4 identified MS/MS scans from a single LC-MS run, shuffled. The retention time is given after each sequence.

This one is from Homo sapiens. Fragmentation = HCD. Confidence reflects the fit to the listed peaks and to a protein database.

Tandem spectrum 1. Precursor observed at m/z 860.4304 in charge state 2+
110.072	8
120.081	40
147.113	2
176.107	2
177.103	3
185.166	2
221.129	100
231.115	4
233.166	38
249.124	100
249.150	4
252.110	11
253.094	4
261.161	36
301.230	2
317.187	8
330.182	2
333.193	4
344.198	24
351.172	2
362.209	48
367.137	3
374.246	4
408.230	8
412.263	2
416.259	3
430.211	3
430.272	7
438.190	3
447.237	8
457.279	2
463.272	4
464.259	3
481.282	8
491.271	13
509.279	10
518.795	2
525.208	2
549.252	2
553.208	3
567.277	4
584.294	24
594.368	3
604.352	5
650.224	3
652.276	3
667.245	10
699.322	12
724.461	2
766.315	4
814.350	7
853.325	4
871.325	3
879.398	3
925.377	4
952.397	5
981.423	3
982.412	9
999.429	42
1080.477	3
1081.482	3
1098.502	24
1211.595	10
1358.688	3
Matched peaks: {"y1": 147.113, "y2": 333.193, "y3": 447.237, "y4": 584.294, "y5": 699.322, "y6": 814.350, "y8": 999.429, "y9": 1098.502, "y10": 1211.595, "b2": 249.124, "b3": 362.209, "b4": 509.279, "y3-NH3": 430.211, "y7-NH3": 925.377, "y8-H2O": 981.423, "y8-NH3": 982.412, "y9-NH3": 1081.482, "b2-H2O": 231.115, "b3-H2O": 344.198, "b4-H2O": 491.271, "b5-H2O": 604.352, "a2": 221.129, "a4": 481.282, "int(FL-CO)": 233.166, "int(HN)": 252.110, "int(DH)": 253.094, "int(FL)": 261.161, "int(DHN)": 367.137, "int(LFL)": 374.246, "int(FLF)": 408.230, "int(HNW)": 438.190, "immonium H": 110.072, "immonium F": 120.081}
Suggested sequence: TFLFLVGQDDHNWK
Chance of being right: 0.99
Elution time: 52.9 minutes

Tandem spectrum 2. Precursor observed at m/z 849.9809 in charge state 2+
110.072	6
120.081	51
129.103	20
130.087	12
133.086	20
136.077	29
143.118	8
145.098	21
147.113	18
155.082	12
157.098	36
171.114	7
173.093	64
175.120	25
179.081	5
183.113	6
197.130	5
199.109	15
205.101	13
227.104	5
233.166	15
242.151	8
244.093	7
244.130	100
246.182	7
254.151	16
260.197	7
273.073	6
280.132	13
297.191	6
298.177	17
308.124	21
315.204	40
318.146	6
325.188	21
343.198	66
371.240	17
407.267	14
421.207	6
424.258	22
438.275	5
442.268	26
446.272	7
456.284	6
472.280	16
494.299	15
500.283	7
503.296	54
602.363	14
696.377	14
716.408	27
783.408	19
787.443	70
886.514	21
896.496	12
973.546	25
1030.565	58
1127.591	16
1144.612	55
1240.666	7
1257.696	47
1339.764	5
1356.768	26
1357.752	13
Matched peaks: {"y1": 175.120, "y4": 446.272, "y5": 503.296, "y6": 602.363, "y7": 716.408, "y8": 787.443, "y9": 886.514, "y10": 973.546, "y11": 1030.565, "y12": 1144.612, "y13": 1257.696, "y14": 1356.768, "b2": 173.093, "b3": 244.130, "b4": 343.198, "b5": 442.268, "y3-H2O": 371.240, "y12-NH3": 1127.591, "y13-NH3": 1240.666, "b2-H2O": 155.082, "b4-H2O": 325.188, "b5-H2O": 424.258, "a2": 145.098, "a4": 315.204, "int(VG-CO)": 129.103, "int(AV-CO)": 143.118, "int(VG)": 157.098, "int(AV)": 171.114, "int(AAV)": 242.151}
Suggested sequence: TAAVVINGSVANVGGTLR
Chance of being right: 0.99
Elution time: 63.2 minutes

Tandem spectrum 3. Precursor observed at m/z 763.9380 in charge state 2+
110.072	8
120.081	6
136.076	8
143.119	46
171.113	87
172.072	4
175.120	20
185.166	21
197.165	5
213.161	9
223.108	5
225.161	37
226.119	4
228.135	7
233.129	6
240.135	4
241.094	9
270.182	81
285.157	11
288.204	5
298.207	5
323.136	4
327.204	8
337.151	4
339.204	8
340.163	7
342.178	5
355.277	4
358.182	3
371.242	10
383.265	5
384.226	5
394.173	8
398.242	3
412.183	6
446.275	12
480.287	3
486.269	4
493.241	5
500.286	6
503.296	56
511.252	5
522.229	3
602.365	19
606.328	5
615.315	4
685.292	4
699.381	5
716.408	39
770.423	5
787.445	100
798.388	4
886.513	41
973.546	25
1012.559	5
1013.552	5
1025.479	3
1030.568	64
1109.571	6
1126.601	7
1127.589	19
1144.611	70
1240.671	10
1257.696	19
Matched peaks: {"y1": 175.120, "y2": 288.204, "y4": 446.275, "y5": 503.296, "y6": 602.365, "y7": 716.408, "y8": 787.445, "y9": 886.513, "y10": 973.546, "y11": 1030.568, "y12": 1144.611, "y13": 1257.696, "b2": 171.113, "b3": 270.182, "b4": 383.265, "y3-H2O": 371.242, "y5-NH3": 486.269, "y7-NH3": 699.381, "y8-NH3": 770.423, "y11-H2O": 1012.559, "y12-H2O": 1126.601, "y12-NH3": 1127.589, "y13-NH3": 1240.671, "b5-NH3": 480.287, "a2": 143.119, "int(NG)": 172.072, "int(VI-CO)": 185.166, "int(VI)": 213.161, "int(IN)": 228.135, "int(ING)": 285.157, "int(VIN)": 327.204, "int(ANVG)": 342.178, "int(VING)": 384.226}
Suggested sequence: AVVINGSVANVGGTLR
Chance of being right: 0.99
Elution time: 48.8 minutes

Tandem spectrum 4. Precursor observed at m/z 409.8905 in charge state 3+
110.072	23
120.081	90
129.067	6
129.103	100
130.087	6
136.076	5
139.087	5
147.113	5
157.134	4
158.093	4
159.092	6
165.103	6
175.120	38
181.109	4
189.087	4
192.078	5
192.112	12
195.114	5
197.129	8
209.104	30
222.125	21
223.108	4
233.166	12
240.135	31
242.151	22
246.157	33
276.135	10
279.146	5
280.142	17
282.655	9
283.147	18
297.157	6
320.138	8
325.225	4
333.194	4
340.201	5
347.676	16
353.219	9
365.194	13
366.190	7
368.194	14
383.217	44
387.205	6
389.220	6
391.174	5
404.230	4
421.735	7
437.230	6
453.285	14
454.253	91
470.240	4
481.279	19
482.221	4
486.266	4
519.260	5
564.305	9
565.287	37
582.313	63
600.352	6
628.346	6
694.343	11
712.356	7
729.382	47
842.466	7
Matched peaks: {"y1": 175.120, "y2": 246.157, "y3": 383.217, "y3²⁺": 192.112, "y4": 454.253, "y5": 582.313, "y6": 729.382, "y6²⁺": 365.194, "y7": 842.466, "y7²⁺": 421.735, "y1-NH3": 158.093, "y3-NH3": 366.190, "y4-NH3": 437.230, "y5-NH3": 565.287, "y5-NH3²⁺": 283.147, "y6-NH3": 712.356, "b2-H2O": 240.135, "b3-H2O": 297.157, "b4-H2O": 368.194, "b5-H2O": 481.279, "b6-H2O": 628.346, "int(GA)": 129.067, "int(AH-CO)": 181.109, "int(AH)": 209.104, "int(GAL)": 242.151, "int(FQ)": 276.135, "int(AHA)": 280.142, "int(LFQ)": 389.220, "immonium H": 110.072, "immonium F": 120.081}
Suggested sequence: EKGALFQAHAR
Chance of being right: 0.99
Elution time: 30.6 minutes